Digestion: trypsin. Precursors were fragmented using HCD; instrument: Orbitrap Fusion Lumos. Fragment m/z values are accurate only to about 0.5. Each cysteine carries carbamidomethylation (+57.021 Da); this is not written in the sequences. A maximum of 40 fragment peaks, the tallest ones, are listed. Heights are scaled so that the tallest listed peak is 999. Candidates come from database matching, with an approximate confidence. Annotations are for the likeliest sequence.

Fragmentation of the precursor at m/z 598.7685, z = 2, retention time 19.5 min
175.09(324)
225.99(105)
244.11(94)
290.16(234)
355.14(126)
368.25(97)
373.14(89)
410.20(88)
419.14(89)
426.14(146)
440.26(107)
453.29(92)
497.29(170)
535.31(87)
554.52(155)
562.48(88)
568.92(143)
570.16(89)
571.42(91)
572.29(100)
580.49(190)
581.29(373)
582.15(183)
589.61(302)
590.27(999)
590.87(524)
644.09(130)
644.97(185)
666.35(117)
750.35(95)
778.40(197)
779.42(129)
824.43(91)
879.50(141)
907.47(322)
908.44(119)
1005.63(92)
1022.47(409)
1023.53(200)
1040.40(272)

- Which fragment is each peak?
  175.09 y1, 290.16 y2, 419.14 y3, 589.61 parent-H2O(2+), 750.35 a7, 778.40 b7, 779.42 b7 M+1, 907.47 b8, 908.44 b8 M+1, 1022.47 b9, 1023.53 b9 M+1, 1040.40 y9

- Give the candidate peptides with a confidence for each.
  RGYSQGEEDR
ID confidence: 0.99
Lower-ranked matches: none

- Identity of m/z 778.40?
  m/z 778.40 is labelled b7, which refers to the first 7 residues (RGYSQGE), charge 1+.

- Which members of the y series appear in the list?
  y1, y2, y3 and y9.

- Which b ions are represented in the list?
  b7, b8 and b9.